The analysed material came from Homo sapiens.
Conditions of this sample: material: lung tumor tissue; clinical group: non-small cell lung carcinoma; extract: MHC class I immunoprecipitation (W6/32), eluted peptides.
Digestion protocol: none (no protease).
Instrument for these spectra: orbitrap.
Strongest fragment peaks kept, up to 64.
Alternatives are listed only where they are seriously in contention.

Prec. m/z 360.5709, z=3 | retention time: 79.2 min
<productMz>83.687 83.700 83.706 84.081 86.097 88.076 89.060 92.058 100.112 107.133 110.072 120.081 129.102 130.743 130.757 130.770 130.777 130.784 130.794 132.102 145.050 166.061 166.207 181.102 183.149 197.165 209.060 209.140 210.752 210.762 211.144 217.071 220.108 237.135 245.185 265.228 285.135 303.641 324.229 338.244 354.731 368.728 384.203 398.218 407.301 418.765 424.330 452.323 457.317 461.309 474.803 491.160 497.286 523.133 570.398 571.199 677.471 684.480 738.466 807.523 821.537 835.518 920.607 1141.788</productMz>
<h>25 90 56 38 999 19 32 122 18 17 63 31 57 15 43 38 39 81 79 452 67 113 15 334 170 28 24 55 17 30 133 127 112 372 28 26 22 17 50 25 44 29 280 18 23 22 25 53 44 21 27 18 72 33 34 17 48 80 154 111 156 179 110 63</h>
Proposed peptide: VHFIKPLLL (confidence 0.85)
PTMs: none | Monoisotopic mass: 1078.6903 Da | Bonds covered: 5 of 8 | Measured neutral mass: 1078.691 Da | Stretches of unproven order: V1-H2, K5-L7
Peaks accounted for:
84.08  imm K-17
86.10  imm L/I
110.07  imm H
120.08  imm F
132.10  y(1)
183.15  int(PL-28)
209.14  a(2)
211.14  int(PL)
237.14  b(2)
245.19  y(2)
285.14  int(HF)
324.23  int(PLL)
384.20  b(3)
398.22  int(HFI)
452.32  int(IKPL)
474.80  b(8)^2
497.29  b(4)
807.52  a(7)
835.52  b(7)